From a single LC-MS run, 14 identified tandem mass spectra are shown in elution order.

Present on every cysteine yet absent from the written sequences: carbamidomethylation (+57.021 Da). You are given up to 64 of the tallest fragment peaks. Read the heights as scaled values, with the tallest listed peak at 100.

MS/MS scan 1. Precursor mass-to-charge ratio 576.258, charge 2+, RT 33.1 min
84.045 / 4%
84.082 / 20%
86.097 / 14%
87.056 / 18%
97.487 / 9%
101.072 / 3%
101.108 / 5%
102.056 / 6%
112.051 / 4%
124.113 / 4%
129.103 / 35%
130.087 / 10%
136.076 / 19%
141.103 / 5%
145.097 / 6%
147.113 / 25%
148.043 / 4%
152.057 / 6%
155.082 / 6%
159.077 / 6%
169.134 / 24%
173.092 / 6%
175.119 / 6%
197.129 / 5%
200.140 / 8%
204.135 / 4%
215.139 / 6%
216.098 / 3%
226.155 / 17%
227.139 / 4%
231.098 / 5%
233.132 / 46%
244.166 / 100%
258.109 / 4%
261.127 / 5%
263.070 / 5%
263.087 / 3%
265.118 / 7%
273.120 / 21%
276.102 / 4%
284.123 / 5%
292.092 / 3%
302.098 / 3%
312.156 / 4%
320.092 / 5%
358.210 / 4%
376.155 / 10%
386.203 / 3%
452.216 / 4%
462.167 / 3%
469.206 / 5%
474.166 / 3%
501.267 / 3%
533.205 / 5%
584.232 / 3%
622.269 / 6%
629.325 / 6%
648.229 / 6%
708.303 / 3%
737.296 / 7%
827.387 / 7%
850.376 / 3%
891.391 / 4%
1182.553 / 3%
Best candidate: M[Oxidation]IDM[Oxidation]GAAADPK
Reliability: very strong
Molecular formula: C46H78N12O18S2
Backbone bonds with an ion: 6 of 10
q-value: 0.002
Observed mass: 1150.501 Da
Fragment matches:
  147.113 y1
  244.166 y2
  501.267 y5
  629.325 y7
  891.391 y9
  261.127 b2
  376.155 b3
  129.103 y1-18
  130.087 y1-17
  226.155 y2-18
  227.139 y2-17
  827.387 y9-64
  197.129 b2-64
  312.156 b3-64
  233.132 a2
  258.109 int(AAD)
  276.102 int(M[Oxidation]GA)
  284.123 int(ADP)
  320.092 int(DM[Oxidation]G)
  84.082 imm. K-17
  86.097 imm. L/I
  101.108 imm. K

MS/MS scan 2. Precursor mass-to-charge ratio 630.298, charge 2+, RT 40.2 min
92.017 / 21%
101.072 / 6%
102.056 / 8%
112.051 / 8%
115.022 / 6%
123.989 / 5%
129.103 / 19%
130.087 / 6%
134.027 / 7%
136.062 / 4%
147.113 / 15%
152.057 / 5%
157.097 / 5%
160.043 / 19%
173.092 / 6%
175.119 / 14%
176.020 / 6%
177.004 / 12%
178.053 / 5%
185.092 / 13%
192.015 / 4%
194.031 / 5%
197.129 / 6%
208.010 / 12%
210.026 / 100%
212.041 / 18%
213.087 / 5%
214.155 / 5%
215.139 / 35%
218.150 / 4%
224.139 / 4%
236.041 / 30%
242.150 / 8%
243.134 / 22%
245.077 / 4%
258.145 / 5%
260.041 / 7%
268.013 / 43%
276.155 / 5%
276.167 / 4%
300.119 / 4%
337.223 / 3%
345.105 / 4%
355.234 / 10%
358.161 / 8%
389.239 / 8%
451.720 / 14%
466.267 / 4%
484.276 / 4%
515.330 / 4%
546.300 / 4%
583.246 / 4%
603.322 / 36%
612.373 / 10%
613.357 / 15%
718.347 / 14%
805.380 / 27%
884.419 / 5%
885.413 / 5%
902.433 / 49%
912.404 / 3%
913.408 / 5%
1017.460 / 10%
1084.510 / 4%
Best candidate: LEDPSDGGNVTR
Reliability: very strong
Molecular formula: C50H82N16O22
Backbone bonds with an ion: 8 of 11
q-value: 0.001
Observed mass: 1258.581 Da
Fragment matches:
  175.119 y1
  276.167 y2
  546.300 y5
  603.322 y6
  718.347 y7
  805.380 y8
  902.433 y9
  451.720 y9(2+)
  1017.460 y10
  243.134 b2
  358.161 b3
  884.419 y9-18
  885.413 y9-17
  215.139 a2
  300.119 int(DPS)
  102.056 imm. E

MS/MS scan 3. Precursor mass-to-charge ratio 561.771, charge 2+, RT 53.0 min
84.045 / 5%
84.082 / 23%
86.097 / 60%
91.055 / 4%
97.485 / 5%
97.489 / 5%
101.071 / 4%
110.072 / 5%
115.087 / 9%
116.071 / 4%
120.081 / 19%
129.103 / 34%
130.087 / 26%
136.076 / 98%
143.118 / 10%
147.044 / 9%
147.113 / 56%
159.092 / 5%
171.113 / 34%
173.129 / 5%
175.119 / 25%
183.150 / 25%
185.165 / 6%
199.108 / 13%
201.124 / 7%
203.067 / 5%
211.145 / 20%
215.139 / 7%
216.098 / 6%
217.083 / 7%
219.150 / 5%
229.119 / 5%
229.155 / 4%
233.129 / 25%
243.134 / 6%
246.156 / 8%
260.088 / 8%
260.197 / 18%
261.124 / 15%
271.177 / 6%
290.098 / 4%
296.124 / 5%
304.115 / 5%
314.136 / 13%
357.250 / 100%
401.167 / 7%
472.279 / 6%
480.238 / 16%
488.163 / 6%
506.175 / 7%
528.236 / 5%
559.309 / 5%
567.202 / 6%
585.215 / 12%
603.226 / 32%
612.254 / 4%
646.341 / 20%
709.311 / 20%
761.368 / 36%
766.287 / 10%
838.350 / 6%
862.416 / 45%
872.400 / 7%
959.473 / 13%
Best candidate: YPTDSSDPLK
Reliability: very strong
Molecular formula: C49H75N11O19
Backbone bonds with an ion: 9 of 9
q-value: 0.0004
Observed mass: 1121.527 Da
Fragment matches:
  147.113 y1
  260.197 y2
  357.250 y3
  472.279 y4
  559.309 y5
  646.341 y6
  761.368 y7
  862.416 y8
  959.473 y9
  480.238 y9(2+)
  261.124 b2
  766.287 b7
  129.103 y1-18
  130.087 y1-17
  233.129 a2
  171.113 int(PT-28)
  183.150 int(PL-28)
  199.108 int(PT)
  203.067 int(DS)
  211.145 int(PL)
  217.083 int(TD)
  290.098 int(DSS)
  296.124 int(PTD-18)
  304.115 int(TDS)
  314.136 int(PTD)
  401.167 int(PTDS)
  603.226 int(PTDSSD)
  84.082 imm. K-17
  86.097 imm. L/I
  136.076 imm. Y

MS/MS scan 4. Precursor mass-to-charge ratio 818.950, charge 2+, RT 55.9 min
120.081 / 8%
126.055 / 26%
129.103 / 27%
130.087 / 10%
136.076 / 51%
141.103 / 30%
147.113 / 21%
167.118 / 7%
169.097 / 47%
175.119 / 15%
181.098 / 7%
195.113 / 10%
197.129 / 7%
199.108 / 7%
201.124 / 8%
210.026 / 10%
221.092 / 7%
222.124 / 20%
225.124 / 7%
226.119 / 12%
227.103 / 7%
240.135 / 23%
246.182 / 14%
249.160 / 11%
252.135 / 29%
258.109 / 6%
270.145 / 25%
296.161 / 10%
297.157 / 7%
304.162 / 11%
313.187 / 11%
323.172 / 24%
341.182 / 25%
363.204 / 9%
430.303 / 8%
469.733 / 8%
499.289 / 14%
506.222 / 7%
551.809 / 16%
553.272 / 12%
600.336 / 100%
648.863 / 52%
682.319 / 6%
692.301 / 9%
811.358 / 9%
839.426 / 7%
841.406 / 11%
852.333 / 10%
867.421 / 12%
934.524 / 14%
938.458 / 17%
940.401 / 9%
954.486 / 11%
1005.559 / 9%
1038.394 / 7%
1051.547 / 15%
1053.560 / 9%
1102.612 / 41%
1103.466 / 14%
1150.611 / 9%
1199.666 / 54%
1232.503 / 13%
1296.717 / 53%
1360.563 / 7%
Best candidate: APATPPPASSGSSVALVK
Reliability: very strong
Molecular formula: C72H121N19O24
Backbone bonds with an ion: 10 of 17
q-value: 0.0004
Observed mass: 1635.885 Da
Fragment matches:
  147.113 y1
  246.182 y2
  430.303 y4
  934.524 y10
  1005.559 y11
  1102.612 y12
  551.809 y12(2+)
  1199.666 y13
  600.336 y13(2+)
  1296.717 y14
  648.863 y14(2+)
  169.097 b2
  240.135 b3
  341.182 b4
  129.103 y1-18
  130.087 y1-17
  222.124 b3-18
  323.172 b4-18
  141.103 a2
  313.187 a4
  167.118 int(PP-28)
  181.098 int(TP-18)
  195.113 int(PP)
  199.108 int(TP)
  252.135 int(PAT-18)
  270.145 int(PAT)
  296.161 int(TPP)
  363.204 int(PPPA)

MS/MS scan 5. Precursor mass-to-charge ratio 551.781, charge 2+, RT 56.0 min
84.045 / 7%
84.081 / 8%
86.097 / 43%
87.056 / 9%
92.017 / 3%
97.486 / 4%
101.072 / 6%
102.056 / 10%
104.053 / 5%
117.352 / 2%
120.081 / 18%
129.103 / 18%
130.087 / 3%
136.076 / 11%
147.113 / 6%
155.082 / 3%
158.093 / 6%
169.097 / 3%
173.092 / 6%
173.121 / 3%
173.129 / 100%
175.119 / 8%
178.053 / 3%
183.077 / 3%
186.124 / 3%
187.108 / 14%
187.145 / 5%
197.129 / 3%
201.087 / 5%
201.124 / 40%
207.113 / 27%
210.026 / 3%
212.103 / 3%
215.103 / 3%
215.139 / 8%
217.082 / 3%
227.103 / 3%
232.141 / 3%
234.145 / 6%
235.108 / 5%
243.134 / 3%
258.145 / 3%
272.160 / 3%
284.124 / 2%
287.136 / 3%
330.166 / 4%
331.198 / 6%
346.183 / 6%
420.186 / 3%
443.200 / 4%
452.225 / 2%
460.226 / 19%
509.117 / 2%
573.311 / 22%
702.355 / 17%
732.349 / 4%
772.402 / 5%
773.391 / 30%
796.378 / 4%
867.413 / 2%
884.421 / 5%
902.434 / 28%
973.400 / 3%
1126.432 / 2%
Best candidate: SLEAEINNGR
Reliability: very strong
Molecular formula: C44H75N15O18
Backbone bonds with an ion: 8 of 9
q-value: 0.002
Observed mass: 1101.547 Da
Fragment matches:
  175.119 y1
  232.141 y2
  346.183 y3
  460.226 y4
  573.311 y5
  702.355 y6
  773.391 y7
  902.434 y8
  201.124 b2
  330.166 b3
  158.093 y1-17
  443.200 y4-17
  884.421 y8-18
  173.129 a2
  173.092 int(EA-28)
  183.077 int(EA-18)
  201.087 int(EA)
  215.139 int(LE-28)
  243.134 int(LE)
  84.045 imm. E-18
  86.097 imm. L/I
  87.056 imm. N
  102.056 imm. E

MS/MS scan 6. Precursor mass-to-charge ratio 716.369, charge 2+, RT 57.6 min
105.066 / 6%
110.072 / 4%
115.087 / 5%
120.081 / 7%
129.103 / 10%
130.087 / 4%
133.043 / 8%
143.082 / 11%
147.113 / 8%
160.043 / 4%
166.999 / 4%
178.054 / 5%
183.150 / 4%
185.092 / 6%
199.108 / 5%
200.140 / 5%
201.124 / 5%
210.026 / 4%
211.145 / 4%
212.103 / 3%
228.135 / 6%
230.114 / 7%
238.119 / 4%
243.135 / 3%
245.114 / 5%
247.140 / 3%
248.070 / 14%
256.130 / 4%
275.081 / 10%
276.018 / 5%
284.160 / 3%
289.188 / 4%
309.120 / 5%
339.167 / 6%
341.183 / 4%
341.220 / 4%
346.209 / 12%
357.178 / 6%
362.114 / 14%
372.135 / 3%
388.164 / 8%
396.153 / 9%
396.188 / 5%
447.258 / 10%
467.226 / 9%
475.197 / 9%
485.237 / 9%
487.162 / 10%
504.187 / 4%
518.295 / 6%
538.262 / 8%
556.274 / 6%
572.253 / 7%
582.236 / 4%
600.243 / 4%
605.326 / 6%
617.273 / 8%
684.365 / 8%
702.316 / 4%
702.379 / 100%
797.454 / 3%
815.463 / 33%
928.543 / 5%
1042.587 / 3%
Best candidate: AASCNIIPSATGAAK
Reliability: very strong
Molecular formula: C59H102N18O21S
Backbone bonds with an ion: 12 of 14
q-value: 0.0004
Observed mass: 1430.723 Da
Fragment matches:
  147.113 y1
  289.188 y3
  346.209 y4
  447.258 y5
  518.295 y6
  605.326 y7
  702.379 y8
  815.463 y9
  928.543 y10
  1042.587 y11
  143.082 b2
  230.114 b3
  504.187 b5
  617.273 b6
  129.103 y1-18
  130.087 y1-17
  200.140 y2-18
  201.124 y2-17
  684.365 y8-18
  797.454 y9-18
  212.103 b3-18
  372.135 b4-18
  487.162 b5-17
  600.243 b6-17
  115.087 a2
  183.150 int(IP-28)
  185.092 int(PS)
  211.145 int(IP)
  228.135 int(NI)
  238.119 int(PSA-18)
  248.070 int(SC)
  256.130 int(PSA)
  275.081 int(CN)
  341.220 int(NII)
  357.178 int(PSAT)
  362.114 int(SCN)
  388.164 int(CNI)
  475.197 int(SCNI)
  485.237 int(PSATGA)
  133.043 imm. C(cam)

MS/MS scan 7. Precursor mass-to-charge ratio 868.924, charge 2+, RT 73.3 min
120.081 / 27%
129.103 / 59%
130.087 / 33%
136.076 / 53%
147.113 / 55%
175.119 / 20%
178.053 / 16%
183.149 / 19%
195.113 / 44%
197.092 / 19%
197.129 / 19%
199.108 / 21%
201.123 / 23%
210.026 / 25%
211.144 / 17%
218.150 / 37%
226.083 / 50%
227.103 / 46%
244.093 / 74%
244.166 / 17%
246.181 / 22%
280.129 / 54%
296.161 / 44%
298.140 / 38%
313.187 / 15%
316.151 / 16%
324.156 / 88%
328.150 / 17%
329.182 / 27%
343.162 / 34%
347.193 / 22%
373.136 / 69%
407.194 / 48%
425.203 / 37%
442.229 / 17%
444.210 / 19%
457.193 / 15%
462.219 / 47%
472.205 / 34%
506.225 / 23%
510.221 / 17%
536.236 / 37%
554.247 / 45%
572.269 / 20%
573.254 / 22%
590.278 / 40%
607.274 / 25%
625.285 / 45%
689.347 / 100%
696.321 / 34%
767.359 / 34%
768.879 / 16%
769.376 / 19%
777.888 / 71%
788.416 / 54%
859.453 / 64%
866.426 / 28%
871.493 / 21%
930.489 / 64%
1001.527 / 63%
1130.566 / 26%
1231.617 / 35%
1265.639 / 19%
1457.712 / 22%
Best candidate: [Acetyl]-SNEVAFNSLEKDDVK
Reliability: strong
Molecular formula: C74H117N19O29
Backbone bonds with an ion: 5 of 14
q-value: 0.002
Observed mass: 1735.833 Da
Fragment matches:
  147.113 y1
  246.181 y2
  1265.639 y11
  244.093 b2
  373.136 b3
  472.205 b4
  129.103 y1-18
  130.087 y1-17
  226.083 b2-18
  444.210 a4
  120.081 imm. F

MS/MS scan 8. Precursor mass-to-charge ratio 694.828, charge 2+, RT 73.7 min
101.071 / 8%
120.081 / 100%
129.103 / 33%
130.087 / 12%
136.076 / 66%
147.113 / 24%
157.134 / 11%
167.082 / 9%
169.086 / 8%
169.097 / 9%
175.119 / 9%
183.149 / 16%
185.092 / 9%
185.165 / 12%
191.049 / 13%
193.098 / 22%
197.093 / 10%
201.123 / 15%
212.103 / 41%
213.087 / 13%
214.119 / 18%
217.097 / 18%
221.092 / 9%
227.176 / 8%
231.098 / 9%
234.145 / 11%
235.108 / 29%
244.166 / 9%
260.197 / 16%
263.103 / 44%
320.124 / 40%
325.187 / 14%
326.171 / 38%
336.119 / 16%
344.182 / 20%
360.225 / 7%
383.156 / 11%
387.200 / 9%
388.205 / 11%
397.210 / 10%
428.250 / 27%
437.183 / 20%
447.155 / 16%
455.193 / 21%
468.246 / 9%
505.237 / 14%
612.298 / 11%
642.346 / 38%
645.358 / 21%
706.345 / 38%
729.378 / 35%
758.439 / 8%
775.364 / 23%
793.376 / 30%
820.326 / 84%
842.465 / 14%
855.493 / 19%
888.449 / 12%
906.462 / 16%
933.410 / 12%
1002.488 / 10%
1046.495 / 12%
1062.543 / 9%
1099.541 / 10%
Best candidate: FDGYLSPSM[Oxidation]DLK
Reliability: very strong
Molecular formula: C62H93N13O21S
Backbone bonds with an ion: 7 of 11
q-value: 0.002
Observed mass: 1387.641 Da
Fragment matches:
  147.113 y1
  260.197 y2
  706.345 y6
  793.376 y7
  906.462 y8
  263.103 b2
  320.124 b3
  129.103 y1-18
  130.087 y1-17
  505.237 y4-17
  642.346 y6-64
  729.378 y7-64
  775.364 y7-18
  842.465 y8-64
  888.449 y8-18
  1062.543 y10-64
  235.108 a2
  336.119 int(DGY)
  447.155 int(PSM[Oxidation]D)
  120.081 imm. F
  136.076 imm. Y

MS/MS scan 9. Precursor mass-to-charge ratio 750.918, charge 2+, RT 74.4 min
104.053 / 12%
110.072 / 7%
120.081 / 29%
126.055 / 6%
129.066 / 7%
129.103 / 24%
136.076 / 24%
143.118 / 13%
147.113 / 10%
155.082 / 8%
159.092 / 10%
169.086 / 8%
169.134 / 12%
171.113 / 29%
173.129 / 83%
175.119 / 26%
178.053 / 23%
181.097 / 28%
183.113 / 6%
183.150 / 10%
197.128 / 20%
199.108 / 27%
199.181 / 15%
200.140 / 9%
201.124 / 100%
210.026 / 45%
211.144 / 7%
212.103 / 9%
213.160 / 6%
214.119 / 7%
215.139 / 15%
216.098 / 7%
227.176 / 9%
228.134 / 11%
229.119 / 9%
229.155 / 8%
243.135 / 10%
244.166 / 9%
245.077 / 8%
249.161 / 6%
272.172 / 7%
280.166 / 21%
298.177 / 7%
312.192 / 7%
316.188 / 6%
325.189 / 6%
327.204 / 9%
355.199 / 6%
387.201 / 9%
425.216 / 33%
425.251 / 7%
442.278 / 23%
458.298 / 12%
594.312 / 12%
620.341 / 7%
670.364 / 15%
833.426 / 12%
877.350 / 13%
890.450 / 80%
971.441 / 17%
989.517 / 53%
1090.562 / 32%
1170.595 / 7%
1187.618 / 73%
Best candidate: TVLPTVGYNNPGIR
Reliability: very strong
Molecular formula: C67H109N19O20
Backbone bonds with an ion: 9 of 13
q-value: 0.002
Observed mass: 1499.821 Da
Fragment matches:
  175.119 y1
  442.278 y4
  670.364 y6
  833.426 y7
  890.450 y8
  989.517 y9
  1090.562 y10
  1187.618 y11
  594.312 y11(2+)
  201.124 b2
  425.251 y4-17
  1170.595 y11-17
  183.113 b2-18
  173.129 a2
  143.118 int(GI-28)
  155.082 int(PG)
  171.113 int(GI)
  181.097 int(PT-18)
  183.150 int(LP-28)
  199.108 int(PT)
  211.144 int(LP)
  212.103 int(NP)
  213.160 int(VL)
  280.166 int(PTV-18)
  298.177 int(PTV)
  312.192 int(LPT)
  355.199 int(PTVG)
  136.076 imm. Y

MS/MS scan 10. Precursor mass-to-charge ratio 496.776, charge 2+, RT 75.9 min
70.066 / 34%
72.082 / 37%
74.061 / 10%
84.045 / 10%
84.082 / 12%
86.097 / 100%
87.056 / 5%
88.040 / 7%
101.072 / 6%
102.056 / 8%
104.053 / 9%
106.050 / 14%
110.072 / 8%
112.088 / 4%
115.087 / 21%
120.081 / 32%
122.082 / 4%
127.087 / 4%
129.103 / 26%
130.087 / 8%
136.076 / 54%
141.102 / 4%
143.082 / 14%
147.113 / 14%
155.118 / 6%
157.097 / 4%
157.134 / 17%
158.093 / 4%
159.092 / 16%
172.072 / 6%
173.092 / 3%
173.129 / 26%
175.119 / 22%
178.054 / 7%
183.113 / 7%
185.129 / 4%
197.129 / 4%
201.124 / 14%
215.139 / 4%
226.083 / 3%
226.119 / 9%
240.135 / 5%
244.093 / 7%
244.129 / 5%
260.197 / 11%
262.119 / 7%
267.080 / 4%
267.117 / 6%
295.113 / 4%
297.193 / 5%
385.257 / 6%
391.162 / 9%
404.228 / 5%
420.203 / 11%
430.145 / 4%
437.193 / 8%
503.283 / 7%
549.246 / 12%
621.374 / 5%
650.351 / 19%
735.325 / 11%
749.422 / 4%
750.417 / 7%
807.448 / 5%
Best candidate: AATVFNELK
Reliability: very strong
Molecular formula: C45H73N11O14
Backbone bonds with an ion: 6 of 8
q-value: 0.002
Observed mass: 991.537 Da
Fragment matches:
  147.113 y1
  260.197 y2
  503.283 y4
  650.351 y5
  749.422 y6
  143.082 b2
  244.129 b3
  129.103 y1-18
  130.087 y1-17
  226.119 b3-18
  115.087 a2
  391.162 int(FNE)
  72.082 imm. V
  74.061 imm. T
  84.045 imm. E-18
  84.082 imm. K-17
  86.097 imm. L/I
  87.056 imm. N
  102.056 imm. E
  120.081 imm. F

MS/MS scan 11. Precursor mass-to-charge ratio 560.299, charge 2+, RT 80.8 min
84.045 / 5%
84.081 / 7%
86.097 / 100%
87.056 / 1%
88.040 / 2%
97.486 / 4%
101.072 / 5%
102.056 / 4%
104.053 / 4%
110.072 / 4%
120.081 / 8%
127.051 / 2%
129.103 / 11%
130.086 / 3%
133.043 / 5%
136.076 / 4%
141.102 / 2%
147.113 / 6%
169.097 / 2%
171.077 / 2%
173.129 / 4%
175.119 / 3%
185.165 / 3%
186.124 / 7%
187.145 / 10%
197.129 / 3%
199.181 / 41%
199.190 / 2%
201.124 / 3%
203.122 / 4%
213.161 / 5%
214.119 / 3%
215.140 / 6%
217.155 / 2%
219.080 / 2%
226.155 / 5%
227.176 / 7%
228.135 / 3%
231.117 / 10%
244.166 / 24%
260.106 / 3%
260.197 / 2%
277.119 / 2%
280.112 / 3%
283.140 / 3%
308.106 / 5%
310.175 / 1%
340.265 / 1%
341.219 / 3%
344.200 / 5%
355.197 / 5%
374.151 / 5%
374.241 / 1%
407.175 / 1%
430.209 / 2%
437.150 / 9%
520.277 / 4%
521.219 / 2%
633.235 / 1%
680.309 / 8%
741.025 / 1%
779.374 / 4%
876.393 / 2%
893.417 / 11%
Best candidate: LINVCFEPK
Reliability: very strong
Molecular formula: C51H82N12O14S
Backbone bonds with an ion: 6 of 8
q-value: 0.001
Observed mass: 1118.583 Da
Fragment matches:
  147.113 y1
  244.166 y2
  520.277 y4
  680.309 y5
  779.374 y6
  893.417 y7
  227.176 b2
  341.219 b3
  129.103 y1-18
  130.086 y1-17
  226.155 y2-18
  355.197 y3-18
  876.393 y7-17
  199.181 a2
  186.124 int(NV-28)
  214.119 int(NV)
  228.135 int(IN)
  260.106 int(VC)
  277.119 int(FE)
  280.112 int(CF-28)
  308.106 int(CF)
  374.151 int(NVC)
  407.175 int(VCF)
  437.150 int(CFE)
  521.219 int(NVCF)
  84.045 imm. E-18
  84.081 imm. K-17
  86.097 imm. L/I
  87.056 imm. N
  102.056 imm. E
  120.081 imm. F
  133.043 imm. C(cam)

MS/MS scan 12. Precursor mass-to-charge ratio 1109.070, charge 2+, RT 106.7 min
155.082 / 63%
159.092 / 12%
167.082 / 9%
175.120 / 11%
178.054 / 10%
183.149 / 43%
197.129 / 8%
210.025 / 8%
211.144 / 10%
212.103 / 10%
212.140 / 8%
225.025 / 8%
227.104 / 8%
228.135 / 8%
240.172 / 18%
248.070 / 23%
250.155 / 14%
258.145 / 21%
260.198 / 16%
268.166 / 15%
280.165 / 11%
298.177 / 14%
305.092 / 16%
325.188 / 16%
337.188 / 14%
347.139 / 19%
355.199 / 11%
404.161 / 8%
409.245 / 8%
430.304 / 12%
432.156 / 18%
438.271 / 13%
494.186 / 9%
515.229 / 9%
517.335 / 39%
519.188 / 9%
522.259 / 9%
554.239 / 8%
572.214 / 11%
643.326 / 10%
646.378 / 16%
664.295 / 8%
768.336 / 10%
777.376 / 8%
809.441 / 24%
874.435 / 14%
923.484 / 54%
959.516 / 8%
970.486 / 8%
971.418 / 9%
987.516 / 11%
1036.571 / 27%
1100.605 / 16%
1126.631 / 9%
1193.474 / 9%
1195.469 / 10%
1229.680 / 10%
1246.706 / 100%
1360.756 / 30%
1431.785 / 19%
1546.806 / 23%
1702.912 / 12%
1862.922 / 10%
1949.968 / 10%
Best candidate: GPISCGVDANPLLNYESGIIK
Reliability: very strong
Molecular formula: C97H157N25O32S
Backbone bonds with an ion: 15 of 20
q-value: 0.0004
Observed mass: 2216.125 Da
Fragment matches:
  260.198 y2
  430.304 y4
  517.335 y5
  646.378 y6
  809.441 y7
  923.484 y8
  1036.571 y9
  1246.706 y11
  1360.756 y12
  1431.785 y13
  1546.806 y14
  1702.912 y16
  1862.922 y17
  1949.968 y18
  155.082 b2
  268.166 b3
  355.199 b4
  515.229 b5
  971.418 b10
  1229.680 y11-17
  250.155 b3-18
  337.188 b4-18
  554.239 b6-18
  768.336 b8-18
  240.172 a3
  183.149 int(PI-28)
  211.144 int(PI)
  212.103 int(NP)
  228.135 int(LN)
  248.070 int(SC)
  258.145 int(SGI)
  280.165 int(PIS-18)
  298.177 int(PIS)
  305.092 int(SCG)
  325.188 int(NPL)
  404.161 int(SCGV)
  432.156 int(CGVD)
  438.271 int(NPLL)
  494.186 int(NYES)

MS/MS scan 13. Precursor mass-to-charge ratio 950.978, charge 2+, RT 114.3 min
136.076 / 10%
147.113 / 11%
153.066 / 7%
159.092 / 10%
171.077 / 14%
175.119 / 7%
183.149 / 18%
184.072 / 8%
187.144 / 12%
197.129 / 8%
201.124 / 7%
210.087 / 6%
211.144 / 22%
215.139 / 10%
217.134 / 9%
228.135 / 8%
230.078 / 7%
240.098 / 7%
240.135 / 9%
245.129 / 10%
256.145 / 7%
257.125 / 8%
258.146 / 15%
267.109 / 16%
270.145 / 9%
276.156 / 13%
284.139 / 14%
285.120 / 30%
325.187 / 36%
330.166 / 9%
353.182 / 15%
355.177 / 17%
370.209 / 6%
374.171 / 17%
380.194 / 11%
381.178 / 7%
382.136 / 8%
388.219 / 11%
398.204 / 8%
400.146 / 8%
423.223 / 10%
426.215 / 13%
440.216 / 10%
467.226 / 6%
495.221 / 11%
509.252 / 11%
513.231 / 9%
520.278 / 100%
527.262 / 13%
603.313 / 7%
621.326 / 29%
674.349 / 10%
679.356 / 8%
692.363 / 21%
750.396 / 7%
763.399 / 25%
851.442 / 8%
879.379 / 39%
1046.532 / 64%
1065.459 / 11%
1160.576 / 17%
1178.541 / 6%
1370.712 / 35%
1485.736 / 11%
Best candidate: GGSTLDPLNPWAATPFEK
Reliability: very strong
Molecular formula: C87H129N21O27
Backbone bonds with an ion: 11 of 17
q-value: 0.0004
Observed mass: 1899.941 Da
Fragment matches:
  147.113 y1
  276.156 y2
  423.223 y3
  520.278 y4
  621.326 y5
  692.363 y6
  763.399 y7
  1046.532 y9
  1160.576 y10
  1370.712 y12
  1485.736 y13
  258.146 y2-18
  603.313 y5-18
  674.349 y6-18
  184.072 b3-18
  285.120 b4-18
  398.204 b5-18
  513.231 b6-18
  183.149 int(PL-28)
  187.144 int(TL-28)
  197.129 int(TL-18)
  211.144 int(PL)
  215.139 int(TL)
  217.134 int(PF-28)
  228.135 int(LN)
  245.129 int(PF)
  256.145 int(PW-28)
  270.145 int(ATP)
  284.139 int(PW)
  325.187 int(PLN)
  330.166 int(TLD)
  355.177 int(PWA)
  374.171 int(PFE)
  426.215 int(PWAA)
  440.216 int(DPLN)
  527.262 int(PWAAT)
  679.356 int(PLNPWA)
  159.092 imm. W

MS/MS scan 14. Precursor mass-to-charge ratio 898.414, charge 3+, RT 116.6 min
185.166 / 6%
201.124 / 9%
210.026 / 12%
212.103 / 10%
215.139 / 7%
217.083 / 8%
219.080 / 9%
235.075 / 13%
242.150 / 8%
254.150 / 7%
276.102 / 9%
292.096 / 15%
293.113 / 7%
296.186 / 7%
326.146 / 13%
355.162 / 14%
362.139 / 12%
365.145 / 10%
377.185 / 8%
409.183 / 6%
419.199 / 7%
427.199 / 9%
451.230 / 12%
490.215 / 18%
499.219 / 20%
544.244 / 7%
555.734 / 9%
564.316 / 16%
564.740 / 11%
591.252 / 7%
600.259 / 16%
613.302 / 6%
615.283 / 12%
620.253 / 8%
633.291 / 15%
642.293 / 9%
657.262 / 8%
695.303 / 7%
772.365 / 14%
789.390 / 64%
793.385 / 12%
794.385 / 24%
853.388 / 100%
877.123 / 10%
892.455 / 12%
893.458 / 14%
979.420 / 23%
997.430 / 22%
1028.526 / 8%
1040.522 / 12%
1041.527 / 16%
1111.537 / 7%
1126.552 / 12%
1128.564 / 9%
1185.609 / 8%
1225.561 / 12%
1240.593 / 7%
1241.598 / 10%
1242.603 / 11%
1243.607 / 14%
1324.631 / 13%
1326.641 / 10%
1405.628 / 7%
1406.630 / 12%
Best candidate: ATVM[Oxidation]DVYNSMAAVVDGTVPNNM[Oxidation]FSK
Reliability: strong
Molecular formula: C114H181N29O40S3
Backbone bonds with an ion: 7 of 24
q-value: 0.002
Observed mass: 2692.220 Da
Fragment matches:
  642.293 y5
  853.388 y7
  427.199 y7(2+)
  1225.561 y11
  1324.631 y12
  419.199 b4
  633.291 b6
  997.430 b9
  789.390 y7-64
  254.150 b3-18
  615.283 b6-18
  979.420 b9-18
  242.150 int(AAV)
  326.146 int(PNN)
  362.139 int(VM[Oxidation]D)
  365.145 int(YNS)
  377.185 int(VYN)
  620.253 int(PNNM[Oxidation]F)

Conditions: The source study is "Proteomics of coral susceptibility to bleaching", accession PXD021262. The sample: organism: Montipora capitata; material: coral tissue and skeletal matrix. Enzyme: trypsin. Instrument: Q Exactive, HCD.